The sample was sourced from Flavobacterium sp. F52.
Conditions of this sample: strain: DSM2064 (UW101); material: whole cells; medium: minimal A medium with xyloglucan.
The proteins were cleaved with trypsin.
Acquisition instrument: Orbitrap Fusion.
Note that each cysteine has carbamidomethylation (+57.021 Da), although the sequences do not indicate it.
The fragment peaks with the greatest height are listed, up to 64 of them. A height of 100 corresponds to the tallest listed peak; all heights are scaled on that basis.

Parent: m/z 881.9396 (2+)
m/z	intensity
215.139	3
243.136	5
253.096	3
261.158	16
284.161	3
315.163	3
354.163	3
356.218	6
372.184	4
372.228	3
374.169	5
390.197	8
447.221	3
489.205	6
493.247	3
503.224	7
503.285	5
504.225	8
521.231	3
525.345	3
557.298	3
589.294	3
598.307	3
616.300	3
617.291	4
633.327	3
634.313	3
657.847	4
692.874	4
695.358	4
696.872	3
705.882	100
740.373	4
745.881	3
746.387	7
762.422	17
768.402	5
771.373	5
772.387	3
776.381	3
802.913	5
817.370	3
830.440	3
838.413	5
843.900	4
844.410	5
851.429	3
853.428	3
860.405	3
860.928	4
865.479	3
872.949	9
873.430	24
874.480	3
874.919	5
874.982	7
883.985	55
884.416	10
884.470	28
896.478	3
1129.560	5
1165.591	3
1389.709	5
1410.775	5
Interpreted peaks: y2 (261.158), y3 (390.197), y4 (503.285), y9 (1129.560), y11 (1389.709), y11^2+ (695.358), y12^2+ (745.881), y13^2+ (802.913), y14^2+ (838.413), b4 (374.169), b5 (521.231), b6 (634.313), b7 (771.373), y3-H2O (372.184), b5-H2O (503.224), b6-H2O (616.300), b6-NH3 (617.291), p-H2O^2+ (872.949), p-NH3^2+ (873.430), internal LLE (356.218)
Proposed sequence: SANTFIHDNFLLENK, probability 0.99
Calculated monoisotopic mass: 1761.8686 Da
Explained intensity: 27%